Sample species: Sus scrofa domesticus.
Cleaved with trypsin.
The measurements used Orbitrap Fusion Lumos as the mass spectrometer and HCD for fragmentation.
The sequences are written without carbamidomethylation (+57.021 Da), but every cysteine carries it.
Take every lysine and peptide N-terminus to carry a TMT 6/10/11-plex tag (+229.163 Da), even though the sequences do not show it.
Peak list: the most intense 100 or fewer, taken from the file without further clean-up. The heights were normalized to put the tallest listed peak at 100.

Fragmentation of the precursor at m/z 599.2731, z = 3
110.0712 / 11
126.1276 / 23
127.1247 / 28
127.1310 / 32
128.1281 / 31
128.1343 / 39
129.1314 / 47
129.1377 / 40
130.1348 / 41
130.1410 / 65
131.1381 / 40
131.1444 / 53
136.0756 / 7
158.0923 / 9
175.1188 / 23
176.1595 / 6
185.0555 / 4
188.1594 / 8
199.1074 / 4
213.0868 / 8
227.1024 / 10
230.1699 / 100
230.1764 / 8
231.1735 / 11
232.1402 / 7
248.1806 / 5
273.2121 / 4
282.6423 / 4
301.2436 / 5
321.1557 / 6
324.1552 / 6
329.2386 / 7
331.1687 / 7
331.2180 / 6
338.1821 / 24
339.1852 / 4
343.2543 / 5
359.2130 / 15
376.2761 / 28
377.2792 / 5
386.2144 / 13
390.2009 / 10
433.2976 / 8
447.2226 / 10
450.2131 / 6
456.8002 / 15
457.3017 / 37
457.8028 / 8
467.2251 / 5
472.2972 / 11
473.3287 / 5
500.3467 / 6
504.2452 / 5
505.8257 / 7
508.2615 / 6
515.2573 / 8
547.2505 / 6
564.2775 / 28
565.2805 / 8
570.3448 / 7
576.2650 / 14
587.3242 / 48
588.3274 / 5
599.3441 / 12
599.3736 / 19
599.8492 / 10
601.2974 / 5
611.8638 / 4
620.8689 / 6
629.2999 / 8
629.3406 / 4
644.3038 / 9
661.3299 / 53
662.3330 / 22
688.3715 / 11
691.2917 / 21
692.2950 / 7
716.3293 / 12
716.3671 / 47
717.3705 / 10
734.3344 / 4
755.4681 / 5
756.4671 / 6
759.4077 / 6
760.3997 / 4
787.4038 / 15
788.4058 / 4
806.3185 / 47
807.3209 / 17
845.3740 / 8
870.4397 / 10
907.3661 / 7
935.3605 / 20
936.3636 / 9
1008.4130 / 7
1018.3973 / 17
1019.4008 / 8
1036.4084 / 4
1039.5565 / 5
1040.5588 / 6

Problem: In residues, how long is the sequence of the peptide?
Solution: Its length is 13 residues.

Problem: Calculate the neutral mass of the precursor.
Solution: 1794.797 Da, i.e. (m/z − 1.00728) × 3.

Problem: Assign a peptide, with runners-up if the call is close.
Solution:
1) CGEDDETVPPEYR | near certain, 99%

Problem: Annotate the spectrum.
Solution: 175.12 y1, 338.18 y2, 467.23 y3, 564.28 y4, 282.64 y4(2+), 661.33 y5, 331.17 y5(2+), 760.40 y6, 390.20 b1, 447.22 b2, 576.27 b3, 691.29 b4, 806.32 b5, 935.36 b6, 1036.41 b7, 158.09 y1-17, 321.16 y2-17, 547.25 y4-17, 644.30 y5-17, 1018.40 b7-18, 907.37 a6, 1008.41 a7, 324.16 int(PPE), 136.08 imm(Y), 230.17 cleaved tag, 126.13 tag reporter, 127.12 tag reporter, 127.13 tag reporter, 128.13 tag reporter, 128.13 tag reporter, 129.13 tag reporter, 129.14 tag reporter, 130.13 tag reporter, 130.14 tag reporter, 131.14 tag reporter, 131.14 tag reporter, 231.17 cleaved tag isotope, 339.19 y2 isotope, 565.28 y4 isotope, 662.33 y5 isotope, 692.30 b4 isotope, 807.32 b5 isotope, 936.36 b6 isotope, 1019.40 b7-18 isotope
Probably mixed in: ELDEATESNEAM(ox)GR, charge 3, m/z 599.61; its peaks: 232.14 y2, 450.21 y4, 472.30 b2, 587.32 b3, 716.37 b4, 787.40 b5